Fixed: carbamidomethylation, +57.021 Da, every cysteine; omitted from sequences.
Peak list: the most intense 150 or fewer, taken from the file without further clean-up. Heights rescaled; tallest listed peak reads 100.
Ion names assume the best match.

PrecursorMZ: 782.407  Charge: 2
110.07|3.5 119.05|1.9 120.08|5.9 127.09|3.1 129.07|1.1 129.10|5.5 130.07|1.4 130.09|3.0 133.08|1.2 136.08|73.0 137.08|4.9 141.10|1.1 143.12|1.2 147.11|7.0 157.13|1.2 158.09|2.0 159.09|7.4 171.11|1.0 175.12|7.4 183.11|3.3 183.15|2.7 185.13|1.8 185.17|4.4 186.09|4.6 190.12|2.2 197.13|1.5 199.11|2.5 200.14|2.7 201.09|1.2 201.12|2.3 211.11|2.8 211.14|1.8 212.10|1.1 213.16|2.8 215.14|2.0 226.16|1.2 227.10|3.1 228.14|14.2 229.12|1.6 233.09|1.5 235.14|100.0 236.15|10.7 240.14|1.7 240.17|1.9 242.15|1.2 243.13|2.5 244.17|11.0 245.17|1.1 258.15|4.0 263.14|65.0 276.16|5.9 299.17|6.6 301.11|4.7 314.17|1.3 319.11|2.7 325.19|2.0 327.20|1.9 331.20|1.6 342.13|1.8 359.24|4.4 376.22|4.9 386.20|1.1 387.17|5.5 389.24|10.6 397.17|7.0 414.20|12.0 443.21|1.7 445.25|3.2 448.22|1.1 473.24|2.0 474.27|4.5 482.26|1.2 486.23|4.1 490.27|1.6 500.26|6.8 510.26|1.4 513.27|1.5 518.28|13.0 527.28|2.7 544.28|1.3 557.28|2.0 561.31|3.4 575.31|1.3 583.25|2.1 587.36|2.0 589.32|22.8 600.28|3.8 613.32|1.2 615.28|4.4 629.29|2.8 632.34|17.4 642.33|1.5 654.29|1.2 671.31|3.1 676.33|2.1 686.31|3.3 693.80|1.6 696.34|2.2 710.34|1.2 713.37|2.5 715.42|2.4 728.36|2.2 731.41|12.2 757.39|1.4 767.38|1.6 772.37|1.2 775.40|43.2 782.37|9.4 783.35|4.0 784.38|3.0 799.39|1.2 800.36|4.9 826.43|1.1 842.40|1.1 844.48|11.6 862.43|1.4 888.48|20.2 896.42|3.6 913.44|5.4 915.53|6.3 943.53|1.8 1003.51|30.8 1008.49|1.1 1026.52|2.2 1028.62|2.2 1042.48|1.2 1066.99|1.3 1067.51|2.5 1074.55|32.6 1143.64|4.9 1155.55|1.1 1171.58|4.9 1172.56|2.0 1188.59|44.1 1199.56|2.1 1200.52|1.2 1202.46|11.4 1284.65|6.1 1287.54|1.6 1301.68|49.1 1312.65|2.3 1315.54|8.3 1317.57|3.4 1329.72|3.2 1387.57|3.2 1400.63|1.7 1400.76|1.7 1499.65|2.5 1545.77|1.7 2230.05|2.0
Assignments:
mz,ion
129.10,y1-H2O
130.09,y1-NH3
136.08,Y immonium
137.08,Y immonium 13C
147.11,y1
158.09,internal NA-CO
159.09,W immonium
185.17,internal VL-CO
186.09,internal NA
200.14,internal LN-CO
201.09,internal AE
201.12,internal DI-CO
213.16,internal VL
215.14,internal EL-CO
228.14,internal LN
229.12,internal DI
235.14,a2
236.15,a2 13C
243.13,internal EL
258.15,y2-H2O
263.14,b2
276.16,y2
299.17,internal LNA
301.11,internal NAD
314.17,internal AEL
327.20,internal VLN
376.22,b3
387.17,internal WAE
389.24,y3
414.20,internal LNAD
443.21,internal AELE
473.24,b4-NH3
486.23,internal ADIW
490.27,b4
518.28,y4
544.28,b5-NH3
561.31,b5
589.32,y5
642.33,y11-H2O^2
676.33,b6
757.39,y6-H2O
775.40,y6
888.48,y7
1003.51,y8
1074.55,y9
1188.59,y10
1284.65,y11-NH3
1301.68,y11
1400.76,y12
Possible peptides: {"YVLNADIWAELEK": "secure, 99%"}
Molecular formula: C73H110N16O22 | Calculated mass: 1562.7981 Da | Intensity explained: 68% | Cleavages seen: 12 of 12 | Observed mass: 1562.799 Da

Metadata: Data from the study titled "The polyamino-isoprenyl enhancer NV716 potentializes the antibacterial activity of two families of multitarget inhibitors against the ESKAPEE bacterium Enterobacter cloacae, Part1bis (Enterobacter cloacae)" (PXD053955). The biological material was derived from Enterobacter cloacae. Experimental condition: strain: ATCC 23355; material: cell lysate; extract: streptavidin enrichment of click-labelled proteins. The protein sample was treated with trypsin for digestion. The instrument used was Q Exactive Plus. Peaks come from MaxQuant's processed lists, in which most multiply charged fragments are given as 1+.